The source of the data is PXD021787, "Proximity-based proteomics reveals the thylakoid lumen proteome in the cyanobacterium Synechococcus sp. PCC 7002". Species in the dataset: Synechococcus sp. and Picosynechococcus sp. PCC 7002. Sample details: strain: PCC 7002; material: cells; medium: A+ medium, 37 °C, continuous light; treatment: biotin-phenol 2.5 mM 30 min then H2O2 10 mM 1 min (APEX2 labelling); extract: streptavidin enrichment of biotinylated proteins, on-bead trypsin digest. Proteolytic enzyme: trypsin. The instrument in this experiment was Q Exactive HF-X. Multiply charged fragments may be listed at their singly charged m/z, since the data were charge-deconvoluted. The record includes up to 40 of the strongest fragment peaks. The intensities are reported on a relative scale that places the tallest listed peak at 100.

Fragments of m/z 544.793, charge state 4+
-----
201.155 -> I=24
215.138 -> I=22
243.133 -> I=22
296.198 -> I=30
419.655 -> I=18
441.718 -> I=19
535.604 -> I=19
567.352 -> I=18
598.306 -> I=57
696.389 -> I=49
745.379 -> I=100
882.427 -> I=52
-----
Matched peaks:
y6	745.38
y5	598.31
y7	882.43
b7	696.39
b3	296.20
int. EL-CO	215.14
int. EL	243.13
y7(2+)	441.72
b6	567.35
Proposed sequence: PVVSLAELLESGVHFGHQTR
How sure: probable
Calculated mass: 2175.1437 Da
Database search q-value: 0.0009
From protein: Small ribosomal subunit protein uS2 (rpsB, B1XQQ1)
Residues: 2-21
Measured neutral mass: 2175.143 Da
Order not shown by the fragments: P1-V3, S4-A6, L8-V13, G16-R20